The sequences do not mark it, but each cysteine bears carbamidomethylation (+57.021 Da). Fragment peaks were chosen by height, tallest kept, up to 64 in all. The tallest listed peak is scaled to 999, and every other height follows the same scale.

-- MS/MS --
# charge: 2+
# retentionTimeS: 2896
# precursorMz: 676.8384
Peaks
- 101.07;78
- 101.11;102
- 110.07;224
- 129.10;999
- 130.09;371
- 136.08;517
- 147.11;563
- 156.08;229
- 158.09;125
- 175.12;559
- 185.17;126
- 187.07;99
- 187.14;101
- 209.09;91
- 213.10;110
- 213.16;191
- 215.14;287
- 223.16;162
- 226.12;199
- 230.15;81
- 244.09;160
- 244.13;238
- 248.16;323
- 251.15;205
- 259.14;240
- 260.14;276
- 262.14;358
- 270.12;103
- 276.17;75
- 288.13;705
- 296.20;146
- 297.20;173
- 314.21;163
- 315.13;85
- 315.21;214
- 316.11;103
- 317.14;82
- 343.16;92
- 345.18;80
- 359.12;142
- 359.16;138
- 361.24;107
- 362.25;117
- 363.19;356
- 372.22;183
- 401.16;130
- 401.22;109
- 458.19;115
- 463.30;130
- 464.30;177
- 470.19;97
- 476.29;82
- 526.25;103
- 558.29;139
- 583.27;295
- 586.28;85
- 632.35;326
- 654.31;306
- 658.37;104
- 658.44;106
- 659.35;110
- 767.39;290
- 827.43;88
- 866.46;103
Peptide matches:
  KDDQVLAGYTDK, 99%
Modifications: none; Elemental formula: C58H93N15O22; Monoisotopic mass: 1351.6620 Da; Intensity explained: 45%; Protein match: tRNA-2-methylthio-N(6)-dimethylallyladenosine synthase (miaB, Q99UI1); Residues: 459-470; Taxon: Staphylococcus aureus; Observed mass: 1351.662 Da
Explained peaks:
* 101.07 = Q immonium
* 101.11 = a1
* 129.10 = y1-H2O
* 130.09 = y1-NH3
* 136.08 = Y immonium
* 147.11 = y1
* 226.12 = b2-H2O
* 244.13 = b2
* 262.14 = y2
* 343.16 = internal-DQV
* 345.18 = y3-H2O
* 359.12 = internal-DDQ
* 359.16 = b3
* 363.19 = y3
* 458.19 = internal-DDQV
* 470.19 = b4-NH3
* 526.25 = y4
* 558.29 = a5
* 583.27 = y5
* 586.28 = b5
* 654.31 = y6
* 767.39 = y7
* 827.43 = b8
* 866.46 = y8

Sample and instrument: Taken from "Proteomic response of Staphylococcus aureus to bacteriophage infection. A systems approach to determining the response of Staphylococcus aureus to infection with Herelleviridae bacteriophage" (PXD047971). The sample was sourced from Staphylococcus aureus. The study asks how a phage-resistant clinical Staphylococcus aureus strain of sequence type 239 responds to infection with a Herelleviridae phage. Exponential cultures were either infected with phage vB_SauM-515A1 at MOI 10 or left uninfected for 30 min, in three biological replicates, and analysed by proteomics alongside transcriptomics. Experimental condition: strain: SA191REV (sequence type 239); material: cells; medium: LB. Enzymatic digestion was performed using trypsin. The instrument used was Q Exactive HF.